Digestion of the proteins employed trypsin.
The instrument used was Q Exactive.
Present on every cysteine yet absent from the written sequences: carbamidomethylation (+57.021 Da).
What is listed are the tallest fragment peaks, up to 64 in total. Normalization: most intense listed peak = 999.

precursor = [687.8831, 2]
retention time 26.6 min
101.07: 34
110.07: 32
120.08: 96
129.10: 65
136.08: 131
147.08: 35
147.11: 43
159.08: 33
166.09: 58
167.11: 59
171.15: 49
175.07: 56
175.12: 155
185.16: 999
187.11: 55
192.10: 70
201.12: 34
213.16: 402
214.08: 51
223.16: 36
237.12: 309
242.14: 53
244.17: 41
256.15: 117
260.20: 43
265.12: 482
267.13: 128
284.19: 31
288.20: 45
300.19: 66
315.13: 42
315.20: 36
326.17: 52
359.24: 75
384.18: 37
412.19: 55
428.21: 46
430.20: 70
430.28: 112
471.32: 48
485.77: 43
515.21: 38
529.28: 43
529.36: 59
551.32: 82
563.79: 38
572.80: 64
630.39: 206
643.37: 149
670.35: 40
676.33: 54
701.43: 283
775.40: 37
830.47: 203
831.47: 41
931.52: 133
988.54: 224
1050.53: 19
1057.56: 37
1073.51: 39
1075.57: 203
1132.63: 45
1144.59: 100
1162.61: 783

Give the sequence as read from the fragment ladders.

The neutral mass is 1373.752 Da for the 2+ precursor at m/z 687.8831.

From the C-terminus, the y series, with water plus one proton (19.018) as its origin:
y1 175.12: +156.10 = R
y2 288.20: +113.08 = L/I
y3 359.24: +71.04 = A
y4 430.28: +71.04 = A
y6 630.39: +200.11 = possibly L/I + S, or T + V
y7 701.43: +71.04 = A
y8 830.47: +129.04 = E
y9 931.52: +101.05 = T
y10 988.54: +57.02 = G
y11 1075.57: +87.03 = S
y12 1162.61: +87.04 = S
Gap between the last y ion and the whole peptide (MH+): 212.15 = possibly L/I + V

We read the b series from the N-terminus, starting from a proton (1.007):
b2 213.16: +212.15 = possibly L/I + V
b3 300.19: +87.03 = S

From these steps alone: [212.15]SSGTEA[200.11]AALR. Each L may be isoleucine.

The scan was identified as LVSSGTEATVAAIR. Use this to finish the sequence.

- LV: calculated 212.152, observed 212.15
- TV: calculated 200.116, observed 200.11
The whole peptide comes to 1373.751 Da, against 1373.752 measured.

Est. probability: 99%
Marked peaks:
ion	m/z
int. SS-CO	147.08
int. GT	159.08
int. SS	175.07
y1	175.12
a2	185.16
int. VS	187.11
int. TV	201.12
b2	213.16
y2	288.20
b3	300.19
y3	359.24
y4	430.28
y10-H2O++	485.77
y11-H2O++	529.28
y12-H2O++	572.80
y6	630.39
y7	701.43
y8	830.47
y9	931.52
y10	988.54
y11-H2O	1057.56
y11	1075.57
y12-H2O	1144.59
y12	1162.61